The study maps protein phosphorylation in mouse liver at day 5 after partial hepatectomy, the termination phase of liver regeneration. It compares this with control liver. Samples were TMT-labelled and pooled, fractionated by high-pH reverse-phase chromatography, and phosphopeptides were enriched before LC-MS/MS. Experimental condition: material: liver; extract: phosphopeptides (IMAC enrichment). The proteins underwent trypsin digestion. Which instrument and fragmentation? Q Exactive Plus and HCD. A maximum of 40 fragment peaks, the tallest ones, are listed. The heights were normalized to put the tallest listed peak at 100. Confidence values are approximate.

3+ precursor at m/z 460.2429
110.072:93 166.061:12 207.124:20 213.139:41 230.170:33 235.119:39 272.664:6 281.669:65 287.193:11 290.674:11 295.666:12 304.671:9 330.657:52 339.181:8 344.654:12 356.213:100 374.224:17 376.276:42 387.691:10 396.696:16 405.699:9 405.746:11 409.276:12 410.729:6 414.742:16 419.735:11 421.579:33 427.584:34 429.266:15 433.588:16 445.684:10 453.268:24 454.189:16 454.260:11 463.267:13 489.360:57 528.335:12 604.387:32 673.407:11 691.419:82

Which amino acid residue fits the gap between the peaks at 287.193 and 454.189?
The interval measures 166.996 and matches serine (S) with phosphorylation, residue mass 166.998.

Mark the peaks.
- y1, 376.276
- y2, 489.360
- y3, 604.387
- y4, 691.419
- y5 2+, 414.742
- y6 2+, 463.267
- b1, 287.193
- b2, 454.189
- b4 2+, 344.654
- b6 2+, 445.684
- y4-H2O, 673.407
- y6-H2O 2+, 454.260
- b2-H3PO4, 356.213
- b3-H3PO4, 453.268
- b4-H3PO4 2+, 295.666
- b5-H3PO4 2+, 339.181
- b6-H3PO4 2+, 396.696
- precursor-H3PO4 3+, 427.584
- internal-PH-CO, 207.124
- internal-PH, 235.119
- Imm-H, 110.072
- intact tag, 230.170

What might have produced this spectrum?
1. [TMT6plex]-GS[Phospho]PHSDLK[TMT6plex] (confident)

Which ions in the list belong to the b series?
b1, b2, b4 and b6.

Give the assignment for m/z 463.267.
m/z 463.267 = y6 2+; the last 6 residues (PHSDLK), charge 2+.

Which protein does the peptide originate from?
Nuclear receptor corepressor 1 (Ncor1, Q60974), residues 1291 to 1298.

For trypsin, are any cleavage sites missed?
None.